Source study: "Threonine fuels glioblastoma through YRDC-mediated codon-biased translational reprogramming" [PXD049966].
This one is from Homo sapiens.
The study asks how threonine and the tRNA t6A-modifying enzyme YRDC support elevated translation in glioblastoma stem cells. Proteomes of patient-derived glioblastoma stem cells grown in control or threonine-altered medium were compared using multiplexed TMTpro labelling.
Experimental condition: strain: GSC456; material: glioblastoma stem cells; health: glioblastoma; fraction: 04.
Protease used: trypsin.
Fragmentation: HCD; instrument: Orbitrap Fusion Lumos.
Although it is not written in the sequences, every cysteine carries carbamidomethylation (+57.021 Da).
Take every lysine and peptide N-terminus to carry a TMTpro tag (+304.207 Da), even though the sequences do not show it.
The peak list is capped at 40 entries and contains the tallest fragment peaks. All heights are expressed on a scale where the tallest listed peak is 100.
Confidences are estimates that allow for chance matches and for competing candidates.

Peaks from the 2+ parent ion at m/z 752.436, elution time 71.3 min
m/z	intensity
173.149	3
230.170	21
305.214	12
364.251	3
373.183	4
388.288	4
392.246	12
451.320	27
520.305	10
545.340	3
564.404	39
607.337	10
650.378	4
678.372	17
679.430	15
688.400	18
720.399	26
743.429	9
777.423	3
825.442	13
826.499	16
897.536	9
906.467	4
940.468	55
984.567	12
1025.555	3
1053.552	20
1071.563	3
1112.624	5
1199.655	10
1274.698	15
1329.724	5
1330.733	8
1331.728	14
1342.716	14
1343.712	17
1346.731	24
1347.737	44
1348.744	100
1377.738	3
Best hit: SQSAFDLK (99%)
Calculated monoisotopic mass: 1502.8590 Da
Intensity explained: 46%
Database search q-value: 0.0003
Protein's organism: Homo sapiens
Stretches of unproven order: none
Annotation:
m/z 940.468: b6
m/z 564.404: y2
m/z 451.320: y1
m/z 1053.552: b7
m/z 678.372: b4
m/z 826.499: y4
m/z 679.430: y3
m/z 825.442: b5
m/z 305.214: whole tag
m/z 392.246: b1
m/z 984.567: y6
m/z 520.305: b2
m/z 607.337: b3
m/z 743.429: precursor-H2O(2+)
m/z 897.536: y5
m/z 1112.624: y7
m/z 650.378: a4
m/z 364.251: a1
m/z 1025.555: a7